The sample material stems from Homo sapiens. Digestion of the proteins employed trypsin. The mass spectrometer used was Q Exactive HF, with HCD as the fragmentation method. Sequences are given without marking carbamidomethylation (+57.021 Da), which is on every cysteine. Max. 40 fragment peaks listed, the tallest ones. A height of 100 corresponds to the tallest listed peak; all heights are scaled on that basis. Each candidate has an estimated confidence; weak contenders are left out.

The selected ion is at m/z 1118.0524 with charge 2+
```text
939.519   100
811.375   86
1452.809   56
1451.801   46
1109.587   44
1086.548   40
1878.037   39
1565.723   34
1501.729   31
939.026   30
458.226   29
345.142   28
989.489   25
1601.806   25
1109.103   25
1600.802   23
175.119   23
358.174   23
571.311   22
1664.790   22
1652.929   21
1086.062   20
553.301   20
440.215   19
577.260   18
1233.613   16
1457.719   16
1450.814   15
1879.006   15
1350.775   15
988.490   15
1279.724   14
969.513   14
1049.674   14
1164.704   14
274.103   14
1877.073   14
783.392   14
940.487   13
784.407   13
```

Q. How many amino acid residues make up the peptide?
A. It contains 19 residues.

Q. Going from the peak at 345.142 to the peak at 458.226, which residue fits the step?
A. The residue mass of leucine or isoleucine (L/I) is 113.084, which matches the gap of 113.084.

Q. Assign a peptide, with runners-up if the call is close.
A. TDGALLVNAM[Oxidation]FFKPHWDEK - 99%

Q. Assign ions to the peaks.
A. {"274.103": "b3", "345.142": "b4", "440.215": "b5-H2O", "458.226": "b5", "553.301": "b6-H2O", "571.311": "b6", "577.260": "y4", "811.375": "y6", "1086.548": "y8", "1233.613": "y9", "1501.729": "y12-CH4SO", "1565.723": "y12", "1600.802": "y13-CH4SO", "1601.806": "y13-CH4SO M+1", "1664.790": "y13"}

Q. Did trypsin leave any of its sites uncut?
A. No.

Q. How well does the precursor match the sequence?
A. From the calculated m/z, 1118.0488, an error of +3.2 ppm follows.

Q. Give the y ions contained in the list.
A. y4, y6, y8, y9, y12 and y13.